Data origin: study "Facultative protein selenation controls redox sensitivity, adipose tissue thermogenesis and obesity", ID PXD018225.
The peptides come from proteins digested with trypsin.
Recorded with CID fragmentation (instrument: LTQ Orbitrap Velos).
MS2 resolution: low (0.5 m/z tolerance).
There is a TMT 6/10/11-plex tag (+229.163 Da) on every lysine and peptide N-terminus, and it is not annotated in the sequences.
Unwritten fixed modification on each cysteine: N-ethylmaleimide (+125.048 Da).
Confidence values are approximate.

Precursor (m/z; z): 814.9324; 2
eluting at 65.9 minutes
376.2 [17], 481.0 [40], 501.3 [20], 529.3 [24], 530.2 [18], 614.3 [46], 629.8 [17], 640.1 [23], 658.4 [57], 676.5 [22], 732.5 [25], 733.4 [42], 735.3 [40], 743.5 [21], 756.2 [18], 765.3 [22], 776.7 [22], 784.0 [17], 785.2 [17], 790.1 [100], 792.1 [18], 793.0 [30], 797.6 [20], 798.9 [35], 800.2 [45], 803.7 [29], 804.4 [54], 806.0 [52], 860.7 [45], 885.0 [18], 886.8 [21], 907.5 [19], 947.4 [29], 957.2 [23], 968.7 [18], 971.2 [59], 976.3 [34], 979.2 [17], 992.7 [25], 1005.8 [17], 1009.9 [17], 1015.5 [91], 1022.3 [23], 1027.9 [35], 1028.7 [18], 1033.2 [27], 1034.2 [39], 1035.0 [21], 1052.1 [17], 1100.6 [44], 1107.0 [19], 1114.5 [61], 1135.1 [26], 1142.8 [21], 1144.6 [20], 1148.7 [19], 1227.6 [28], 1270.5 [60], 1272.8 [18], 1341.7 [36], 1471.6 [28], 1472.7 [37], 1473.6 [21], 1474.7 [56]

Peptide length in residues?
Its length is 11 residues.

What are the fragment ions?
a(3) at 501.3; b(3) at 529.3; y(5) at 614.3; b(4) at 658.4; y(6) at 743.5; precursor-H2O++ at 806.0; b(6) at 1015.5; y(8) at 1100.6; b(7) at 1114.5; b(8) at 1227.6; y(10) at 1270.5; b(9) at 1341.7

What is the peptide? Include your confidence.
  EGIECEVINLR (99%)

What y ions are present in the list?
y5, y6, y8 and y10.

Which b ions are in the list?
b3, b4, b6, b7, b8 and b9.

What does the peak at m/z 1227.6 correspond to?
That's b(8) at m/z 1227.6, in other words the first 8 residues (EGIECEVI), charge 1+.